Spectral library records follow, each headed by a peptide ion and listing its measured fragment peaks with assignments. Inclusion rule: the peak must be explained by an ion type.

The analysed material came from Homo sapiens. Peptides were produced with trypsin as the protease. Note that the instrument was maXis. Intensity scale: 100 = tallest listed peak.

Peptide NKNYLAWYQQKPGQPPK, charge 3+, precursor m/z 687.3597
341.21; 6 y3
357.19; 5 b3
495.77; 3 y9-NH3(2+)
577.30; 3 y10-NH3(2+)
623.35; 12 y6
678.86; 6 y11(2+)
704.36; 3 b6
860.43; 3 b14(2+)
879.50; 3 y8
890.44; 2 b7
909.48; 3 y15(2+)
1007.56; 6 y9
1170.63; 4 y10
1703.89; 2 y14
2060.07; 100 prec
Assignment confidence: 99%